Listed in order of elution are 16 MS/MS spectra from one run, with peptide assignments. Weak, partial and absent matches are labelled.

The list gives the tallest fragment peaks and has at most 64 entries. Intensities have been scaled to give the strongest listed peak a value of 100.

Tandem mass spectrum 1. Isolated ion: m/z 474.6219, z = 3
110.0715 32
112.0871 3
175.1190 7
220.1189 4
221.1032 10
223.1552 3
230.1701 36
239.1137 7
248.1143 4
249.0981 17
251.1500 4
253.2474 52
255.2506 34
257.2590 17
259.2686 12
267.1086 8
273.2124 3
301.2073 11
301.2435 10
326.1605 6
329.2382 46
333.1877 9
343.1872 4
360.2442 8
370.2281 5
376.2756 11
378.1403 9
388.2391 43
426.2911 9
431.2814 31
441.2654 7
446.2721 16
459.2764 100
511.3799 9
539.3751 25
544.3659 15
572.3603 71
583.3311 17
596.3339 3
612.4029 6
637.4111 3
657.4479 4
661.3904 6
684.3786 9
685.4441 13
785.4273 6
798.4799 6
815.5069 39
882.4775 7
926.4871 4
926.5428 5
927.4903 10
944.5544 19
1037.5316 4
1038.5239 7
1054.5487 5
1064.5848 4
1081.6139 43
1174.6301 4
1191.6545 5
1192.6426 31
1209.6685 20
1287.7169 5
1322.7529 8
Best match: [TMT6plex]-VPIPTTHLSAR selected as M+1 - secure, 99%
Fragment matches:
- y1 +R, 175.1190
- y3 +SA, 333.1877
- y4 +L, 446.2721
- y5 +H, 583.3311
- y6 +T, 684.3786
- y7 +T, 785.4273
- y8 +P, 882.4775
- b1 +[TMT6plex]-V, 329.2382
- b2 +P, 426.2911
- b3 +I, 539.3751
- a1, 301.2435
- a3, 511.3799
- immonium H, 110.0715
- immonium R-17, 112.0871
- whole tag, 230.1701

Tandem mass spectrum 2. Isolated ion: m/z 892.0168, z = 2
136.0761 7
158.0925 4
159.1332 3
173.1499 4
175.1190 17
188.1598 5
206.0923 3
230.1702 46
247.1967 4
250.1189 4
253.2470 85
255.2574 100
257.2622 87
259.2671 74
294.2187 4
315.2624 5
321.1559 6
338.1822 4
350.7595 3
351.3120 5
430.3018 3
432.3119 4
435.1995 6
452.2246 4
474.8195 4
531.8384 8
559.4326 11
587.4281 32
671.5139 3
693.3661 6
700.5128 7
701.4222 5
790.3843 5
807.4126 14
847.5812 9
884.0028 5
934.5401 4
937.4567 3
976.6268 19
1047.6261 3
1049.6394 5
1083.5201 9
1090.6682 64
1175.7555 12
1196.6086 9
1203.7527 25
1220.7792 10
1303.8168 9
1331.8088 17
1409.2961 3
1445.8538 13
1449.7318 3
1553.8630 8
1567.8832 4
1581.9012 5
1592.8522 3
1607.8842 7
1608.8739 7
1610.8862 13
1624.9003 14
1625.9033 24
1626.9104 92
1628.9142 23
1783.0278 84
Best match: [TMT6plex]-K[TMT6plex]IFENLQNYR - secure, 99%
Fragment matches:
- y1 +R, 175.1190
- y2 +Y, 338.1822
- y3 +N, 452.2246
- y5 +LQ, 693.3661
- y6 +N, 807.4126
- y8 +FE, 1083.5201
- y9 +I, 1196.6086
- b1 +[TMT6plex]-K[TMT6plex], 587.4281
- b2 +I, 700.5128
- b3 +F, 847.5812
- b4 +E, 976.6268
- b5 +N, 1090.6682
- b6 +L, 1203.7527
- b7 +Q, 1331.8088
- b8 +N, 1445.8538
- y1-17, 158.0925
- y2-17, 321.1559
- y3-17, 435.1995
- y6-17, 790.3843
- a1, 559.4326
- a6, 1175.7555
- a7, 1303.8168
- precursor, 1783.0278
- immonium Y, 136.0761
- whole tag, 230.1702

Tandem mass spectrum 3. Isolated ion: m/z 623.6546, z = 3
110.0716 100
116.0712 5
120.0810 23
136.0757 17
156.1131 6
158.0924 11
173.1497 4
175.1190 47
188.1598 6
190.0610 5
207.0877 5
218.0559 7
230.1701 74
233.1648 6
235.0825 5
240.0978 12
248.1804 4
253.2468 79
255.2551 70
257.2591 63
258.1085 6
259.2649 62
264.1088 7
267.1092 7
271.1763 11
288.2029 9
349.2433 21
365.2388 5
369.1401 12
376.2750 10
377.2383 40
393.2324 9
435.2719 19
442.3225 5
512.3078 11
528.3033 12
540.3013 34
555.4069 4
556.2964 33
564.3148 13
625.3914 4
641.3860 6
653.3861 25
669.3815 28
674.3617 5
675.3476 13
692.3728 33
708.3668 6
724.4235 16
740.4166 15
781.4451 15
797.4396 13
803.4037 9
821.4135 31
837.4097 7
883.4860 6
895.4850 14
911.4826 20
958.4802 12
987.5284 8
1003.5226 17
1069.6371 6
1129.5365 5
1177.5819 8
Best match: no reliable match

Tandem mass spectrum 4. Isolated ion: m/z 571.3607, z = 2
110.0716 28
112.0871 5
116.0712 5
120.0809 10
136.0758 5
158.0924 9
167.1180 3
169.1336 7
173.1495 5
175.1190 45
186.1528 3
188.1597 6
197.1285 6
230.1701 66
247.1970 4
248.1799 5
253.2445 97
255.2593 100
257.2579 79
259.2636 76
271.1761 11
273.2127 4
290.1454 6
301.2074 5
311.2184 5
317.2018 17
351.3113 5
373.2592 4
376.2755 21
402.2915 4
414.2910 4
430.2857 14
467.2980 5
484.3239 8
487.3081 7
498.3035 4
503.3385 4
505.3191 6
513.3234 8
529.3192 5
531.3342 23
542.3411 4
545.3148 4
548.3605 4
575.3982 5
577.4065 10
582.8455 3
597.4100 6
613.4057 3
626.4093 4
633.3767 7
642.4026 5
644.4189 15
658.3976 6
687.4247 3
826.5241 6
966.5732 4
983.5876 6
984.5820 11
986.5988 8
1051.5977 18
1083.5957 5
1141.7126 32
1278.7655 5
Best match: [TMT6plex]-SLDLPVLR - favoured, 70%
Fragment matches:
- y1 +R, 175.1190
- y4 +PVL, 484.3239
- y5 +L, 597.4100
- b1 +[TMT6plex]-S, 317.2018
- b2 +L, 430.2857
- b3 +D, 545.3148
- b4 +L, 658.3976
- y1-17, 158.0924
- y2-17, 271.1761
- y4-17, 467.2980
- a2, 402.2915
- precursor, 1141.7126
- immonium R-17, 112.0871
- whole tag, 230.1701

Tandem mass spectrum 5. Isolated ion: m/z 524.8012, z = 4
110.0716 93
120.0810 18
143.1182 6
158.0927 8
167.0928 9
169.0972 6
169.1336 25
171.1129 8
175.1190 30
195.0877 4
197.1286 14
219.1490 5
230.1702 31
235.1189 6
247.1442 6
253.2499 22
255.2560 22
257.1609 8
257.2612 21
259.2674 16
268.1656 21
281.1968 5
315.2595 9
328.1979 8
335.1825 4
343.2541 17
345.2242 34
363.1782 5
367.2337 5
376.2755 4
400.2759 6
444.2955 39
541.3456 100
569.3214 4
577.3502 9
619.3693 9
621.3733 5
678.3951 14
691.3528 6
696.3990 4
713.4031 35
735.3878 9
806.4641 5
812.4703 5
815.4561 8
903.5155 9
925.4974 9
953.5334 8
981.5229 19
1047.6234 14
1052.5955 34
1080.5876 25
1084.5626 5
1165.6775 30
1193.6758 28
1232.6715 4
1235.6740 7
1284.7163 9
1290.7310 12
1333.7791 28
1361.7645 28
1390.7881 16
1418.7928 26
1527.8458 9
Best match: unidentified

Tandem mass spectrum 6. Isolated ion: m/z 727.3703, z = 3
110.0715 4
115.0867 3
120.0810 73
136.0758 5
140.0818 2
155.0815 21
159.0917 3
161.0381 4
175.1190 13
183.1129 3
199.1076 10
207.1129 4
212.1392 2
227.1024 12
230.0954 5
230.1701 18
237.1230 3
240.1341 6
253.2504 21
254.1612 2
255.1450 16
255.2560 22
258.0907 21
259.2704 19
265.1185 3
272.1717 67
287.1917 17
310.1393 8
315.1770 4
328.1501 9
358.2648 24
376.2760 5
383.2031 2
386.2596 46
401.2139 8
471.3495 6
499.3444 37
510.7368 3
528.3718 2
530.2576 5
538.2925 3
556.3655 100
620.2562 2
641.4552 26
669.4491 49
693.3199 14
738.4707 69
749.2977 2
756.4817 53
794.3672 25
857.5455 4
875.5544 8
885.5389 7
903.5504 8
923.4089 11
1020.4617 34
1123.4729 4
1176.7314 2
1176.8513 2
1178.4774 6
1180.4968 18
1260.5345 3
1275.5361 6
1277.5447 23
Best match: [+229.1629]-GVLGLSFPGCPETYEEPR - probable, 90%
Fragment matches:
- y1 +R, 175.1190
- y2 +P, 272.1717
- y3 +E, 401.2139
- y4 +E, 530.2576
- y5 +Y, 693.3199
- y6 +T, 794.3672
- y7 +E, 923.4089
- y8 +P, 1020.4617
- y8^2, 510.7368
- y9 +C, 1123.4729
- y10 +G, 1180.4968
- y11 +P, 1277.5447
- b1 +[+229.1629]-G, 287.1917
- b2 +V, 386.2596
- b3 +L, 499.3444
- b4 +G, 556.3655
- b5 +L, 669.4491
- b6 +S, 756.4817
- b7 +F, 903.5504
- y2-18, 254.1612
- y2-17, 255.1450
- y3-18, 383.2031
- b6-18, 738.4707
- b7-18, 885.5389
- a2, 358.2648
- a3, 471.3495
- a4, 528.3718
- a5, 641.4552
- a7, 875.5544
- int. PG, 155.0815
- int. GC, 161.0381
- int. PE-28, 199.1076
- int. PE, 227.1024
- int. TY-28, 237.1230
- int. PGC, 258.0907
- int. TY, 265.1185
- int. PET-18, 310.1393
- int. PET, 328.1501
- int. PETYE, 620.2562
- int. PETYEE, 749.2977
- immonium F, 120.0810
- immonium Y, 136.0758
- whole tag, 230.1701

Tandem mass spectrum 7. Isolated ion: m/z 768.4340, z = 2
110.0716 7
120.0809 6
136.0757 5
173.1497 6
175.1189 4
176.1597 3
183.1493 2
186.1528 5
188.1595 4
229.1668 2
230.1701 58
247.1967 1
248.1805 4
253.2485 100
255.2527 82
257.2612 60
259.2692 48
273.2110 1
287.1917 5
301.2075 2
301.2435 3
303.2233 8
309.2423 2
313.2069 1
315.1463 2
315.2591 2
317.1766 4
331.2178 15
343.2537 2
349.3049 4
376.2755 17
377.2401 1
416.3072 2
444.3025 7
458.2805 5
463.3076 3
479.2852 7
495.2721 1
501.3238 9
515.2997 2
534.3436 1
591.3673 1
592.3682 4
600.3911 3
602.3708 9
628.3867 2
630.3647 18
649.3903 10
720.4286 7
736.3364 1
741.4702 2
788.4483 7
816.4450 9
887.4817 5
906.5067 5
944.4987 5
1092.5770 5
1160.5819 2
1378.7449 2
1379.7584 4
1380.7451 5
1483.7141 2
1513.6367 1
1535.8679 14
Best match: [+229.1629]-TLGEWAGLCK[+229.1629] - probable, 90%
Fragment matches:
- y1 +K[+229.1629], 376.2755
- y2 +C, 479.2852
- y3 +L, 592.3682
- y4 +G, 649.3903
- y5 +A, 720.4286
- y6 +W, 906.5067
- y8 +GE, 1092.5770
- b1 +[+229.1629]-T, 331.2178
- b2 +L, 444.3025
- b3 +G, 501.3238
- b4 +E, 630.3647
- b5 +W, 816.4450
- b6 +A, 887.4817
- b7 +G, 944.4987
- a1, 303.2233
- a2, 416.3072
- a4, 602.3708
- a5, 788.4483
- precursor, 1535.8679
- int. WAG, 315.1463
- whole tag, 230.1701

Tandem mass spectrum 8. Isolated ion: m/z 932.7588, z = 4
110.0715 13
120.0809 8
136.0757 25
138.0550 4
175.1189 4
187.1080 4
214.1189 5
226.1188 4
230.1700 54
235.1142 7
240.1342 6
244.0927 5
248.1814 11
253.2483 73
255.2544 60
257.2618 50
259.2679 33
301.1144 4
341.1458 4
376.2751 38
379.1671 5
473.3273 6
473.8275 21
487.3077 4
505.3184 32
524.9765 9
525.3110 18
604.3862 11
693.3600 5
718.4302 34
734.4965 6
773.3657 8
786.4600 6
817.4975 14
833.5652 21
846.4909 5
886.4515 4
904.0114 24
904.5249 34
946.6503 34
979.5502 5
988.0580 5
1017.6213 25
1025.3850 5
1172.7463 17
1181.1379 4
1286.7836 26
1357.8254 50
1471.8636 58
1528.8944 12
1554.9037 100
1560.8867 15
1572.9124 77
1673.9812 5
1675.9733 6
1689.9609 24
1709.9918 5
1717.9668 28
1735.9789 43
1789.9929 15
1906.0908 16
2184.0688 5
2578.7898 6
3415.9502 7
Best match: [+229.1629]-K[+229.1629]FVLPENANTYAVSAVC[+45.9877]QDGVLSVNVEK[+229.1629] - uncertain, 40%
Fragment matches:
- y1 +K[+229.1629], 376.2751
- y2 +E, 505.3184
- y3 +V, 604.3862
- y4 +N, 718.4302
- y5 +V, 817.4975
- y6 +S, 904.5249
- y7 +L, 1017.6213
- b2 +[+229.1629]-K[+229.1629]F, 734.4965
- b3 +V, 833.5652
- b4 +L, 946.6503
- b4^2, 473.8275
- b6 +PE, 1172.7463
- b7 +N, 1286.7836
- b8 +A, 1357.8254
- b9 +N, 1471.8636
- b10 +T, 1572.9124
- b11 +Y, 1735.9789
- b12^2 +A, 904.0114
- b13 +V, 1906.0908
- y2-18, 487.3077
- b10-18, 1554.9037
- b11-18, 1717.9668
- b12-17, 1789.9929
- b14-18^2, 988.0580
- int. VS, 187.1080
- int. VN, 214.1189
- int. EN, 244.0927
- int. QDG, 301.1144
- int. PEN, 341.1458
- immonium F, 120.0809
- immonium Y, 136.0757
- whole tag, 230.1700

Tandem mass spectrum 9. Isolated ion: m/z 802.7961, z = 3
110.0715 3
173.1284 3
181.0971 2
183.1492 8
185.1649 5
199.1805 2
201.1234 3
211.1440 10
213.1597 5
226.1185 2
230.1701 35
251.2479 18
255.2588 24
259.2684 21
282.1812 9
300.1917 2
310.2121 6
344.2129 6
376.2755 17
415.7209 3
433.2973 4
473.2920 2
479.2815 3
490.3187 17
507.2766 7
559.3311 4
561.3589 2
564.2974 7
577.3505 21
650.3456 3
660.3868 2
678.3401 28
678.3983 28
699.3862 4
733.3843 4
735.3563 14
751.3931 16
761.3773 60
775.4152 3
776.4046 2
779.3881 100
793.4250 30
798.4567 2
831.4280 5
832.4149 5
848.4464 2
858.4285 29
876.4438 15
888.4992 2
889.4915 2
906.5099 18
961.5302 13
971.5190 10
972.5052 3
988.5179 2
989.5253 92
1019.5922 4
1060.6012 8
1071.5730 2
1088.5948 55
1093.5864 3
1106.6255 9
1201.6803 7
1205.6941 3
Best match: [TMT6plex]-NYGNTPLVIVSLLDTSNK[TMT6plex] - secure, 99%
Fragment matches:
- y1 +K[TMT6plex], 376.2755
- y2 +N, 490.3187
- y3 +S, 577.3505
- y4 +T, 678.3983
- y5 +D, 793.4250
- y6 +L, 906.5099
- y7 +L, 1019.5922
- y8 +S, 1106.6255
- y9 +V, 1205.6941
- b1 +[TMT6plex]-N, 344.2129
- b2 +Y, 507.2766
- b3 +G, 564.2974
- b4 +N, 678.3401
- b5 +T, 779.3881
- b6 +P, 876.4438
- b7 +L, 989.5253
- b8 +V, 1088.5948
- b9 +I, 1201.6803
- y2-17, 473.2920
- y4-18, 660.3868
- y5-18, 775.4152
- y5-17, 776.4046
- y6-18, 888.4992
- b5-18, 761.3773
- b6-18, 858.4285
- b7-18, 971.5190
- b7-17, 972.5052
- b8-17, 1071.5730
- a2, 479.2815
- a4, 650.3456
- a5, 751.3931
- a6, 848.4464
- a7, 961.5302
- a8, 1060.6012
- int. SL-28, 173.1284
- int. PL-28, 183.1492
- int. LV-28, 185.1649
- int. SL, 201.1234
- int. PL, 211.1440
- int. LV, 213.1597
- int. IVS-18, 282.1812
- int. IVS, 300.1917
- int. PLV, 310.2121
- whole tag, 230.1701

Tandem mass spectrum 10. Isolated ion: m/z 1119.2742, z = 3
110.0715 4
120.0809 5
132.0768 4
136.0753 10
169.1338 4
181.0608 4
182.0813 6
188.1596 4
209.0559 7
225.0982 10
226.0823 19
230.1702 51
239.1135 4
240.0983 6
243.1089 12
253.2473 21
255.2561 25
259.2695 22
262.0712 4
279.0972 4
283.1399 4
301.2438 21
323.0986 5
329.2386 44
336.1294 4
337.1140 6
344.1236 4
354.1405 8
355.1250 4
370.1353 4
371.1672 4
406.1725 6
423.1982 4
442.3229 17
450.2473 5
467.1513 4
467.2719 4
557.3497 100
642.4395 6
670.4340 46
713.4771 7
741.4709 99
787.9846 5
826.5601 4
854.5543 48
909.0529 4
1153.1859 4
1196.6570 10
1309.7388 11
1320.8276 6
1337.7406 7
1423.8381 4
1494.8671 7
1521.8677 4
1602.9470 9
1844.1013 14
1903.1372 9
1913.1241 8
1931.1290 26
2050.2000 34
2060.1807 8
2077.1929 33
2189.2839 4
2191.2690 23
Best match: [TMT6plex]-VLDLAIPVNRPGQLQSFLLSGNQNQQNY - probable, 90%
Fragment matches:
- y1 +Y, 182.0813
- b1 +[TMT6plex]-V, 329.2386
- b2 +L, 442.3229
- b3 +D, 557.3497
- b4 +L, 670.4340
- b5 +A, 741.4709
- b6 +I, 854.5543
- b10, 1320.8276
- b13 +PGQ, 1602.9470
- b15 +LQ, 1844.1013
- b16 +S, 1931.1290
- b18 +FL, 2191.2690
- y2-17, 279.0972
- y3-18, 406.1725
- b16-18, 1913.1241
- b17-18, 2060.1807
- a1, 301.2438
- a4, 642.4395
- a5, 713.4771
- a6, 826.5601
- a16, 1903.1372
- int. NQ, 243.1089
- int. PGQ, 283.1399
- int. QNQ, 371.1672
- int. PVNR, 467.2719
- immonium F, 120.0809
- immonium Y, 136.0753
- whole tag, 230.1702

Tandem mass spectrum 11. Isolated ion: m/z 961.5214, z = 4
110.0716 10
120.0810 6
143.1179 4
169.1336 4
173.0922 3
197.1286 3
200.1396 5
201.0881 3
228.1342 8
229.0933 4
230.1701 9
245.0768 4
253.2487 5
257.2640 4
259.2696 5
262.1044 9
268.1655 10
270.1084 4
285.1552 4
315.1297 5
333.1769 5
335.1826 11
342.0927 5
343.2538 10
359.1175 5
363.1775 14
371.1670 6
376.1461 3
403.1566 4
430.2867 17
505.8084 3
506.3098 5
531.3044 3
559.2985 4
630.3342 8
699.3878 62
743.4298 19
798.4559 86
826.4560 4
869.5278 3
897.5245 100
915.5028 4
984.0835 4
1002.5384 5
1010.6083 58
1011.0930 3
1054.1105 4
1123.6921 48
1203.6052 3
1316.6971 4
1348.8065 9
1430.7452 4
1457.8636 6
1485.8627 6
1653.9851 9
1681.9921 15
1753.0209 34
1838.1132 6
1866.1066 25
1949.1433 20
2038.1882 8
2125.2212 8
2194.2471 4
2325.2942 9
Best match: [TMT6plex]-LSPGDVVIIPAGHPVAITASSNLNLLGFGINAENNE - probable, 90%
Fragment matches:
- y2 +NE, 262.1044
- y3 +N, 376.1461
- b1 +[TMT6plex]-L, 343.2538
- b2 +S, 430.2867
- b5 +PGD, 699.3878
- b6 +V, 798.4559
- b7 +V, 897.5245
- b8 +I, 1010.6083
- b9 +I, 1123.6921
- b12 +PAG, 1348.8065
- b13 +H, 1485.8627
- b13^2, 743.4298
- b15 +PV, 1681.9921
- b16 +A, 1753.0209
- b17 +I, 1866.1066
- b18^2 +T, 984.0835
- b19 +A, 2038.1882
- b20 +S, 2125.2212
- y2-17, 245.0768
- y3-17, 359.1175
- b18-18, 1949.1433
- b20-18^2, 1054.1105
- b21-18, 2194.2471
- a7, 869.5278
- a13, 1457.8636
- a15, 1653.9851
- a17, 1838.1132
- int. PV-28, 169.1336
- int. TA, 173.0922
- int. PV, 197.1286
- int. NL-28, 200.1396
- int. AE, 201.0881
- int. NL, 228.1342
- int. NN, 229.0933
- int. PVA, 268.1655
- int. PGD, 270.1084
- int. GIN, 285.1552
- int. NAE, 315.1297
- int. PAGH, 363.1775
- int. PAGHPV, 559.2985
- immonium H, 110.0716
- immonium F, 120.0810
- whole tag, 230.1701

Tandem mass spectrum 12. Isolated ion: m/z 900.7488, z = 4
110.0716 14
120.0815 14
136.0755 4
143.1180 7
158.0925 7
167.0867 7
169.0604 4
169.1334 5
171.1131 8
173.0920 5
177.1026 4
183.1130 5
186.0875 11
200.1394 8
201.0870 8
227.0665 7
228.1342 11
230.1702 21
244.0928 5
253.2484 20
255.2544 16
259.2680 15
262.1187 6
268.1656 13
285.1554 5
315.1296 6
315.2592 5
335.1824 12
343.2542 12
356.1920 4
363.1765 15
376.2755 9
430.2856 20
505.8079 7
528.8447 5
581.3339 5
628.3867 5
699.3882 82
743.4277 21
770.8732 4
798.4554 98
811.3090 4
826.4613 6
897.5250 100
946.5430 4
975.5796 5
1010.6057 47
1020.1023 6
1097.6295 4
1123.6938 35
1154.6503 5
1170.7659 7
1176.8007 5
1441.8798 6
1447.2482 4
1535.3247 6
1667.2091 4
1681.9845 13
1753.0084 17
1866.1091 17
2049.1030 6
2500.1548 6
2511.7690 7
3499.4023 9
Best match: [TMT6plex]-LSPGDVVIIPAGHPVAITASSNLNLLGFGINAEN - probable, 90%
Fragment matches:
- b1 +[TMT6plex]-L, 343.2542
- b2 +S, 430.2856
- b5 +PGD, 699.3882
- b6 +V, 798.4554
- b7 +V, 897.5250
- b8 +I, 1010.6057
- b9 +I, 1123.6938
- b13^2, 743.4277
- b15 +PV, 1681.9845
- b16 +A, 1753.0084
- b17 +I, 1866.1091
- y2-18, 244.0928
- y3-18, 315.1296
- b21-18^2, 1097.6295
- b22-18^2, 1154.6503
- a1, 315.2592
- int. VA-28, 143.1180
- int. NA-28, 158.0925
- int. VA, 171.1131
- int. TA, 173.0920
- int. NA, 186.0875
- int. NL-28, 200.1394
- int. AE, 201.0870
- int. NL, 228.1342
- int. GFG, 262.1187
- int. PVA, 268.1656
- int. GIN, 285.1554
- int. GINA, 356.1920
- int. PAGH, 363.1765
- immonium H, 110.0716
- immonium F, 120.0815
- whole tag, 230.1702

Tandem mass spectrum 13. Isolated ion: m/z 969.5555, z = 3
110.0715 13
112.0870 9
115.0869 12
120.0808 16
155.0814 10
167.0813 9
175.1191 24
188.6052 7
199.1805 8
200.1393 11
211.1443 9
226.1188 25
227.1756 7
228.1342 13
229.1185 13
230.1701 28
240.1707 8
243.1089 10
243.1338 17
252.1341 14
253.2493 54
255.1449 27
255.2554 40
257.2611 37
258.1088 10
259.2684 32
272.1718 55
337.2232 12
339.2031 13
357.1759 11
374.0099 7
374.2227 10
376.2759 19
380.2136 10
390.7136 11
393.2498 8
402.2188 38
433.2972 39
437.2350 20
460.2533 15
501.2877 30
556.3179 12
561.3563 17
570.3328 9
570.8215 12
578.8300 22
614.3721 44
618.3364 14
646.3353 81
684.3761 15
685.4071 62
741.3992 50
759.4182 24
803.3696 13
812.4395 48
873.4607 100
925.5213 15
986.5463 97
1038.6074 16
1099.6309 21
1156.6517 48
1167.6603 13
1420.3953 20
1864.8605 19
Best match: [TMT6plex]-GSASNINILGILEVQELLAGGGANIPR selected as M+1 - secure, 98%
Fragment matches:
- y1 +R, 175.1191
- y2 +P, 272.1718
- y5 +ANI, 570.3328
- y7 +GG, 684.3761
- y8 +G, 741.3992
- y9 +A, 812.4395
- y10 +L, 925.5213
- y11 +L, 1038.6074
- y12 +E, 1167.6603
- b2 +[TMT6plex]-GS, 374.2227
- b5 +ASN, 646.3353
- b6 +I, 759.4182
- b7 +N, 873.4607
- b8 +I, 986.5463
- b9 +L, 1099.6309
- b10 +G, 1156.6517
- y2-17, 255.1449
- a5, 618.3364
- int. IL-28, 199.1805
- int. NI-28, 200.1393
- int. IP, 211.1443
- int. IL, 227.1756
- int. NI, 228.1342
- int. EV, 229.1185
- int. GAN, 243.1089
- int. LE, 243.1338
- int. QE, 258.1088
- int. EVQ, 357.1759
- immonium R-17, 112.0870
- whole tag, 230.1701

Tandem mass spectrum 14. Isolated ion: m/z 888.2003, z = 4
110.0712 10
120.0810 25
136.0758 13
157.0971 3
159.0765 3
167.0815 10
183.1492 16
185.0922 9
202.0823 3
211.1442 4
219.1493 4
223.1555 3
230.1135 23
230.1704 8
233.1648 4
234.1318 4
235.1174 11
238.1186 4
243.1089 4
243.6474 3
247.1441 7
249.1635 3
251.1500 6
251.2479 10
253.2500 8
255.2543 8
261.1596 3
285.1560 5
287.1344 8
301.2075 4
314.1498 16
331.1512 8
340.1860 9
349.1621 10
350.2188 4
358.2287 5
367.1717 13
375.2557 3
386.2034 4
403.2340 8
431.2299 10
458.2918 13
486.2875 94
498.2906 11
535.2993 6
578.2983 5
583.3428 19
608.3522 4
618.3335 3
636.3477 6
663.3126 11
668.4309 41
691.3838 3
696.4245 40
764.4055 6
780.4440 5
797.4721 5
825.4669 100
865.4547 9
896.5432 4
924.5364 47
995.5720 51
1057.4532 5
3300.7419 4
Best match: [+229.1629]-AGQPIEVAPSFVFLASNQC[+45.9877]SSYITGQVLHPN - probable, 90%
Fragment matches:
- y2 +PN, 230.1135
- y3 +H, 367.1717
- y7, 764.4055
- y8 +T, 865.4547
- b1 +[+229.1629]-A, 301.2075
- b2 +G, 358.2287
- b3 +Q, 486.2875
- b4 +P, 583.3428
- b5 +I, 696.4245
- b6 +E, 825.4669
- b7 +V, 924.5364
- b8 +A, 995.5720
- y3-18, 349.1621
- a3, 458.2918
- a5, 668.4309
- a6, 797.4721
- a7, 896.5432
- int. PS-28, 157.0971
- int. AS, 159.0765
- int. PS-18, 167.0815
- int. PI-28, 183.1492
- int. PS, 185.0922
- int. SN, 202.0823
- int. PI, 211.1442
- int. FV-28, 219.1493
- int. LH-28, 223.1555
- int. FL-28, 233.1648
- int. HP, 235.1174
- int. NQ, 243.1089
- int. FV, 247.1441
- int. LH, 251.1500
- int. FL, 261.1596
- int. GQV, 285.1560
- int. TGQ, 287.1344
- int. PIE, 340.1860
- int. VLH, 350.2188
- int. LASN, 386.2034
- int. PSFV, 431.2299
- int. PSFVF, 578.2983
- int. PSFVFL, 691.3838
- immonium H, 110.0712
- immonium F, 120.0810
- immonium Y, 136.0758
- whole tag, 230.1704

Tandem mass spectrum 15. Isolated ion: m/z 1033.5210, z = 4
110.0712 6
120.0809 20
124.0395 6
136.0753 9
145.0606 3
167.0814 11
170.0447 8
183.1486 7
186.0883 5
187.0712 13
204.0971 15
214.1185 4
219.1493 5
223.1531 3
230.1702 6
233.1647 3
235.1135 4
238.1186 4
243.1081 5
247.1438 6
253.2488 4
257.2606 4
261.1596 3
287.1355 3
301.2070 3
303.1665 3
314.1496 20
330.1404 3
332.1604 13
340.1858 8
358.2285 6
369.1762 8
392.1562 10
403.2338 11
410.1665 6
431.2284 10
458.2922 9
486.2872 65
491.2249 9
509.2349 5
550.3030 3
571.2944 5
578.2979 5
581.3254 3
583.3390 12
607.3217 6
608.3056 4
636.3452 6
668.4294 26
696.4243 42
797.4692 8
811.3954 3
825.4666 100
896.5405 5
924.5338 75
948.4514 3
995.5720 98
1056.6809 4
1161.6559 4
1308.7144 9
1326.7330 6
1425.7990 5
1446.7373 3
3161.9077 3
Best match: [+229.1629]-AGQPIEVAPSFVFLASNQC[+45.9877]SSYITGQVLHPN[-17.0265]GGTVVNA - outside chance, 25%
Fragment matches:
- y2 +NA, 204.0971
- y3 +V, 303.1665
- y9, 811.3954
- y10 +H, 948.4514
- y15, 1446.7373
- b1 +[+229.1629]-A, 301.2070
- b2 +G, 358.2285
- b3 +Q, 486.2872
- b4 +P, 583.3390
- b5 +I, 696.4243
- b6 +E, 825.4666
- b7 +V, 924.5338
- b8 +A, 995.5720
- b11 +PSF, 1326.7330
- b12 +V, 1425.7990
- y2-18, 186.0883
- y2-17, 187.0712
- b10-18, 1161.6559
- b11-18, 1308.7144
- a3, 458.2922
- a5, 668.4294
- a6, 797.4692
- a7, 896.5405
- int. VN, 214.1185
- int. FV-28, 219.1493
- int. FL-28, 233.1647
- int. NQ, 243.1081
- int. FV, 247.1438
- int. FL, 261.1596
- int. TGQ, 287.1355
- int. PSF-18, 314.1496
- int. SNQ, 330.1404
- int. PSF, 332.1604
- int. PIE, 340.1858
- int. PN[-17.0265]GGT, 410.1665
- int. PSFV, 431.2284
- int. PN[-17.0265]GGTV, 509.2349
- int. PSFVF, 578.2979
- immonium H, 110.0712
- immonium F, 120.0809
- immonium Y, 136.0753
- whole tag, 230.1702

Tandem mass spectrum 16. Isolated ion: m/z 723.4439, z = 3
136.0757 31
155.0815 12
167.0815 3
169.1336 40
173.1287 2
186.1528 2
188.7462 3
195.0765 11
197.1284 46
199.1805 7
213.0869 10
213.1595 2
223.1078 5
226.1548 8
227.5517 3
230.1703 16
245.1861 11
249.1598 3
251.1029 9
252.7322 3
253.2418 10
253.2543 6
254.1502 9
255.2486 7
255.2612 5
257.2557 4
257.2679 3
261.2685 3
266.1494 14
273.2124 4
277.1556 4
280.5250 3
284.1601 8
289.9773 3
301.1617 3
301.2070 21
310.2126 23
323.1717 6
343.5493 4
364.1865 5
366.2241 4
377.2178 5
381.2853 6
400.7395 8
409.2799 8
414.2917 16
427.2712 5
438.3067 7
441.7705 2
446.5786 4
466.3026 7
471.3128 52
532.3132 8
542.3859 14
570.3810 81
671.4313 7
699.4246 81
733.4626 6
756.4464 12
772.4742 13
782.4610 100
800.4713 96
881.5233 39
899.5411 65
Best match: [TMT6plex]-ALGVETVPVLVGPVSYLLL - probable, 90%
Fragment matches:
- y2 +LL, 245.1861
- b1 +[TMT6plex]-A, 301.2070
- b2 +L, 414.2917
- b3 +G, 471.3128
- b4 +V, 570.3810
- b5 +E, 699.4246
- b6 +T, 800.4713
- b7 +V, 899.5411
- b6-18, 782.4610
- b7-18, 881.5233
- a1, 273.2124
- a4, 542.3859
- a5, 671.4313
- a6, 772.4742
- int. GP, 155.0815
- int. VP-28, 169.1336
- int. VP, 197.1284
- int. VL, 213.1595
- int. SY-28, 223.1078
- int. YL-28, 249.1598
- int. SY, 251.1029
- int. VGP, 254.1502
- int. PVS-18, 266.1494
- int. YL, 277.1556
- int. PVS, 284.1601
- int. PVL, 310.2126
- int. SYL, 364.1865
- int. VPVL, 409.2799
- int. PVLVG, 466.3026
- immonium Y, 136.0757
- whole tag, 230.1703

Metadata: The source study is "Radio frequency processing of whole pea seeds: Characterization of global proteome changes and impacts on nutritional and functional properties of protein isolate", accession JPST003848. Sample species: Lathyrus oleraceus subsp. oleraceus. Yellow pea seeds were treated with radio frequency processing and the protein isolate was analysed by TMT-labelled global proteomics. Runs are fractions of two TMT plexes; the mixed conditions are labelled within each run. Sample conditions: material: seed protein isolate. The digesting enzyme was trypsin. The data come from Q Exactive.